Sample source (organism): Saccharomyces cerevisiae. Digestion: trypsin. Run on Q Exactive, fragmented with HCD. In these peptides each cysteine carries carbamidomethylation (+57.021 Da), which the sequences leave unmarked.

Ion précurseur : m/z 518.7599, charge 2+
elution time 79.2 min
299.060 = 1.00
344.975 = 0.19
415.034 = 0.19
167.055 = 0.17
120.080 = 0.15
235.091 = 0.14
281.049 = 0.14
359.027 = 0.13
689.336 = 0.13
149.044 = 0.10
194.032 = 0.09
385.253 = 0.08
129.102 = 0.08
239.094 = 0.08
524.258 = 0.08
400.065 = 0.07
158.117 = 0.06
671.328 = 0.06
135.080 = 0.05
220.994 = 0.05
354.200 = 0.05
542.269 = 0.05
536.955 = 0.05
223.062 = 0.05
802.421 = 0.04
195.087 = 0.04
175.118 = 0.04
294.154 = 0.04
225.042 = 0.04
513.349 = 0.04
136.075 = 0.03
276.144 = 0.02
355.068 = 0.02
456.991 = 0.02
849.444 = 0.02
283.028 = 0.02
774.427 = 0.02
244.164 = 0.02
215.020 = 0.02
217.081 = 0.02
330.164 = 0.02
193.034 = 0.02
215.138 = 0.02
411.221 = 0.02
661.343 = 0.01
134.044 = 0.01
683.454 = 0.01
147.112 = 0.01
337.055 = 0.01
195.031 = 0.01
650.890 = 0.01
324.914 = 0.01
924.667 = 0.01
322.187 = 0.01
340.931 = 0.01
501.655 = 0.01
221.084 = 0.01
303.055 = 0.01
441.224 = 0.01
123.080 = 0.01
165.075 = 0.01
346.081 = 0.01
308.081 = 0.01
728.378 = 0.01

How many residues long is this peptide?
The peptide has 9 residues.

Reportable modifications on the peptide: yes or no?
No reportable modification.

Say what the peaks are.
y1 = 134.04; y2 = 235.09; b2 = 195.09; b3 = 294.15; b4 = 441.22; b5 = 542.27; b6 = 689.34; b7 = 802.42; y2-H2O = 217.08; y3-H2O = 330.16; b3-H2O = 276.14; b5-H2O = 524.26; b6-H2O = 671.33; a6 = 661.34; a7 = 774.43; F immonium = 120.08

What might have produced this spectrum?
HGVFTFLTD
Certainty: 0.99
Other candidates: -

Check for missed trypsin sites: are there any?
The peptide contains none.